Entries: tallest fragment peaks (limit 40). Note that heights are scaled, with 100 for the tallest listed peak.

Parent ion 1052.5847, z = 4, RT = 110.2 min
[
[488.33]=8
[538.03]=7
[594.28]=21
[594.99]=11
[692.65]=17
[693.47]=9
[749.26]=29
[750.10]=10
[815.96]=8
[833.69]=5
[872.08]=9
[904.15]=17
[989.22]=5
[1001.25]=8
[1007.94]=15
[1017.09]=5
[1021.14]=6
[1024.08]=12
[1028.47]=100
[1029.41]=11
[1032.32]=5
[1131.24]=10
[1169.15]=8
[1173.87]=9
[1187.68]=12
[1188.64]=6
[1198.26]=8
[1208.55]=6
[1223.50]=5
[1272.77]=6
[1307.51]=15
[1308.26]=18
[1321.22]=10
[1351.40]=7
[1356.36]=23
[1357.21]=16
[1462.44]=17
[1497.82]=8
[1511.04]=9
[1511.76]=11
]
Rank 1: [+229.1629]-MK[+229.1629]QEVLPVLPAPQK[+229.1629]ESAEQEGFADILS[+79.9663]QK[+229.1629]
Confidence in the match: weak
Lower-ranked matches: [+229.1629]-MK[+229.1629]QEVLPVLPAPQK[+229.1629]ES[+79.9663]AEQEGFADILSQK[+229.1629], very weak
The fragments leave the site open.
Assigned peaks under the best match:
ion	m/z
y20^2	1356.36
y22^2	1462.44
y23^2	1511.04
y23^3	1007.94
b4^2	488.33
b5^2	538.03
b6	1187.68
b6^2	594.28
b8^2	692.65
b9^2	749.26
y20-H3PO4^3 or y19^3	872.08
y19^2 or y20-H3PO4^2	1307.51
precursor-H3PO4^4	1028.47

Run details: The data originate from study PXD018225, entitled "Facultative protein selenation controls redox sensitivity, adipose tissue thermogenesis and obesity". Biological source: Mus musculus. The protease here was trypsin. The fragmentation method was CID, and the measurements were made on LTQ Orbitrap Velos. Fragment tolerance: 0.5 m/z.